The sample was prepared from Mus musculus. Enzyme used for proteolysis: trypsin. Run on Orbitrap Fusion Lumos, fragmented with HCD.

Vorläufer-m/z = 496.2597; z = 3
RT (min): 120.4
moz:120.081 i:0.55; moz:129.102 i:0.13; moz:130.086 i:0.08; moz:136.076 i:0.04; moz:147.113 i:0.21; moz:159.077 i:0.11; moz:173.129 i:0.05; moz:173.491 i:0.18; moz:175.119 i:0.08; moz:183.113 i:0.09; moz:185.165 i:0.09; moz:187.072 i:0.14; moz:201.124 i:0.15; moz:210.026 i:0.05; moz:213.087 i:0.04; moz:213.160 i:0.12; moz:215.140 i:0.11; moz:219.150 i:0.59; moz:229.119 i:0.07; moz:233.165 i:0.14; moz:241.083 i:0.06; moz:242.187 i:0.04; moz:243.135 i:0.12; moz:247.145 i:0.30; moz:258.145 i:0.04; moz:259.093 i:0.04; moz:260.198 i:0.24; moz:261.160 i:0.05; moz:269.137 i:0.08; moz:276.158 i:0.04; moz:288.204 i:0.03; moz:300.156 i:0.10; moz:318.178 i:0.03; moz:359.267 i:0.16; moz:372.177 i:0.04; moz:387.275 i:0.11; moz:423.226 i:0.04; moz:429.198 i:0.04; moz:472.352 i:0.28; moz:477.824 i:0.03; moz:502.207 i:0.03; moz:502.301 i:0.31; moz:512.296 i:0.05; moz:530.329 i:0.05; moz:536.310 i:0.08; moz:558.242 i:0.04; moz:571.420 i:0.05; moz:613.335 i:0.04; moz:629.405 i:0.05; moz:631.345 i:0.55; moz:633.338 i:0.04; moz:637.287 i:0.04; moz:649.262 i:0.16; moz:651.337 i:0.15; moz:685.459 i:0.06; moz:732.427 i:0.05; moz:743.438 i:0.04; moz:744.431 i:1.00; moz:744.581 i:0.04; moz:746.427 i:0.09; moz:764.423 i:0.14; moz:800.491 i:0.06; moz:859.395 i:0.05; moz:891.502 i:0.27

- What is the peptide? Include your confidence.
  {"DALEEEDNVLVLK": "confident"}

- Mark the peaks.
  m/z 147.113: y1+
m/z 260.198: y2+
m/z 359.267: y3+
m/z 472.352: y4+
m/z 571.420: y5+
m/z 685.459: y6+
m/z 800.491: y7+
m/z 187.072: b2+
m/z 300.156: b3+
m/z 429.198: b4+
m/z 558.242: b5+
m/z 129.102: y1-H2O+
m/z 130.086: y1-NH3+
m/z 242.187: y2-H2O+
m/z 159.077: a2+

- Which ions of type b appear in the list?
  b2, b3, b4 and b5.

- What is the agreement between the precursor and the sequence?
  Error +0.7 ppm vs. calculated m/z 496.2594.

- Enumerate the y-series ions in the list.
  y1, y2, y3, y4, y5, y6 and y7.